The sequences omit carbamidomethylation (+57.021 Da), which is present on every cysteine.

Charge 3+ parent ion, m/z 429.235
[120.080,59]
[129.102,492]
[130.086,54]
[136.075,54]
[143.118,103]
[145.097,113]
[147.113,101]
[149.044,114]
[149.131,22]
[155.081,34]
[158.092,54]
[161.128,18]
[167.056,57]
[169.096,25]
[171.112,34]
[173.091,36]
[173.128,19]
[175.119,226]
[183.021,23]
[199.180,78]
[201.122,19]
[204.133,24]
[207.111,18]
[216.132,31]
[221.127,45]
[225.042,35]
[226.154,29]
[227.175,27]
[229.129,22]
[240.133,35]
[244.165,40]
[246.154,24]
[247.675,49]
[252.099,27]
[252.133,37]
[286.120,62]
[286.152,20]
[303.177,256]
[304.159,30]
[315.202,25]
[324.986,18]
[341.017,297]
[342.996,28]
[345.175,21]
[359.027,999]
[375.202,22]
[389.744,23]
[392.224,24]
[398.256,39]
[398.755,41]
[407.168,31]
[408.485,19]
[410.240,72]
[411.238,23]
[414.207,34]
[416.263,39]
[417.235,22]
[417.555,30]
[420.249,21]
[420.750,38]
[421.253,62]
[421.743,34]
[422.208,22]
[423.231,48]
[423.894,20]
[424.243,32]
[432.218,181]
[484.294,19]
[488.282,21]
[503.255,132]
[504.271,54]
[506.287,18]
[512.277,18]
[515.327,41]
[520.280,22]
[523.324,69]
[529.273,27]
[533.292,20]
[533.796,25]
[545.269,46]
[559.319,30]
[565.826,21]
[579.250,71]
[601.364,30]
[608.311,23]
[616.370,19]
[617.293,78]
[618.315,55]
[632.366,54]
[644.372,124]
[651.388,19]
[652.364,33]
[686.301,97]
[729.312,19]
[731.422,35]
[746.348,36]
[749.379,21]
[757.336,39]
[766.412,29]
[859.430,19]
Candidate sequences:
1. QAKVLENAEGAR (confidence 0.99)
Mods: none
Monoisotopic mass: 1284.6786 Da
Cleavages seen: 8 of 11
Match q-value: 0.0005
Protein match: Stress-70 protein, mitochondrial (HSPA9, P38646)
Residues: 74-85
Neutral mass: 1284.683 Da
What each peak is: 303.177 -> y3 | 175.119 -> y1 | 432.218 -> y4 | 503.255 -> y5 | 617.293 -> y6 | 410.240 -> b4-NH3 | 523.324 -> b5-NH3 | 158.092 -> y1-NH3 | 423.231 -> precursor-H2O+++ | 252.133 -> y5++ | 746.348 -> y7 | 414.207 -> y4-H2O | 652.364 -> b6-NH3 | 766.412 -> b7-NH3 | 246.154 -> y2 | 392.224 -> b7++ | 229.129 -> y2-NH3 | 286.152 -> y3-NH3 | 651.388 -> b6-H2O | 729.312 -> y7-NH3 | 859.430 -> y8

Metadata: In terms of species, the sample is from Homo sapiens. Digested with trypsin. Spectra from Orbitrap Fusion Lumos, fragmentation method HCD.